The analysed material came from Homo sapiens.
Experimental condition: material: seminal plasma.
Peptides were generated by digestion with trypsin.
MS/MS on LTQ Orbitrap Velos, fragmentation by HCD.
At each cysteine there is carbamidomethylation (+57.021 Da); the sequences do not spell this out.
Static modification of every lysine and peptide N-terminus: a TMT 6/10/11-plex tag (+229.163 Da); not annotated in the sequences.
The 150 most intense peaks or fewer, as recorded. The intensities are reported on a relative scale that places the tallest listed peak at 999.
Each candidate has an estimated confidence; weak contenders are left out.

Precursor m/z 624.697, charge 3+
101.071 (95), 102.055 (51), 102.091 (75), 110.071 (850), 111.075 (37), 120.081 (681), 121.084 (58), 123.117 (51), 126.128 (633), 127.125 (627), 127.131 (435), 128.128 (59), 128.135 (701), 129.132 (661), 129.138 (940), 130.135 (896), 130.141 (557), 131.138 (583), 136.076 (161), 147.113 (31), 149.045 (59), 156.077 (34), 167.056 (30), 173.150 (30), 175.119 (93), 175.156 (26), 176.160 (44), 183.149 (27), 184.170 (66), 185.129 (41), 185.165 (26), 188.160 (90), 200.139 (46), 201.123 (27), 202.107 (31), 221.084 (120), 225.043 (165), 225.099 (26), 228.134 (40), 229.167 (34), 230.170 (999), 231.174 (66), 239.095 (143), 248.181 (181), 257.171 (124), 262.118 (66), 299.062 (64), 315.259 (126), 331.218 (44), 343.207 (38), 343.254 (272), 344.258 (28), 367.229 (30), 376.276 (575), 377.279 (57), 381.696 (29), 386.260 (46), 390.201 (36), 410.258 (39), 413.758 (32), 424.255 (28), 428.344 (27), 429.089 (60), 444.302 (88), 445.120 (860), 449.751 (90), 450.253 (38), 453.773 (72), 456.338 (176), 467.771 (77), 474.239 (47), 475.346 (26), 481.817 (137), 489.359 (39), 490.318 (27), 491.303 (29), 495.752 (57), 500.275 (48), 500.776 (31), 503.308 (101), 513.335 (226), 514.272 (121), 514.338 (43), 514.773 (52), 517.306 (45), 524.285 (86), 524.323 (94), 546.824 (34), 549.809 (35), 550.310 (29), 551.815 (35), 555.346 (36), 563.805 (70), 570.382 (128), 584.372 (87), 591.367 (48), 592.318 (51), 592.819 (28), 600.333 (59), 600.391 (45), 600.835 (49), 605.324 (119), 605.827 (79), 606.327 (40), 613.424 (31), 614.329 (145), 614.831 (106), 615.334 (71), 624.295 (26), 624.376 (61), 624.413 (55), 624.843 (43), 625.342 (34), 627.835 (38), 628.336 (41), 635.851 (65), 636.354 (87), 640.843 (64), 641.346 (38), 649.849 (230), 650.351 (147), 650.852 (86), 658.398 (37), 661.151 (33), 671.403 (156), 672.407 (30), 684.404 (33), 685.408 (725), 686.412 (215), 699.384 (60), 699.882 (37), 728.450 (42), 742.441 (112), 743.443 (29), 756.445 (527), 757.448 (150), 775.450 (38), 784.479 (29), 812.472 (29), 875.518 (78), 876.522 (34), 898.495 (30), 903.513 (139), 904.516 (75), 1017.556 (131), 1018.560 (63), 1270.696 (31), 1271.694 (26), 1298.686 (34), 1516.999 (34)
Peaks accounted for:
376.276,y1 +K
513.335,y2 +H
257.171,y2 2+
584.372,y3 +A
671.403,y4 +S
742.441,y5 +A
343.254,b1 +I
456.338,b2 +I
570.382,b3 +N
685.408,b4 +D
756.445,b5 +A
903.513,b6 +F
1017.556,b7 +N
1270.696,b10-H2O
315.259,a1
428.344,a2
728.450,a5
875.518,a6
185.129,LA internal
200.139,IN-CO internal
228.134,IN internal
262.118,FN internal
110.071,immonium H
120.081,immonium F
230.170,cleaved tag
126.128,tag reporter
127.125,tag reporter
127.131,tag reporter
128.128,tag reporter
128.135,tag reporter
129.132,tag reporter
129.138,tag reporter
130.135,tag reporter
130.141,tag reporter
131.138,tag reporter
111.075,immonium H M+1
121.084,immonium F M+1
231.174,cleaved tag M+1
344.258,b1 M+1
377.279,y1 M+1
514.338,y2 M+1
672.407,y4 M+1
686.412,b4 M+1
743.443,y5 M+1
757.448,b5 M+1
876.522,a6 M+1
904.516,b6 M+1
1018.560,b7 M+1
1271.694,b10-H2O M+1
Candidates:
- IINDAFNLASAHK (near certain)
Formula: C79[13C]8H140N20[15N]2O23; Calculated monoisotopic mass: 1871.0671 Da; Explained intensity: 66%; Cleavages seen: 12 of 12; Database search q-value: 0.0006; Protein's organism: Homo sapiens; Observed mass: 1871.069 Da; Cleavage: one end was not made by the enzyme; Residues whose order the peaks leave open: none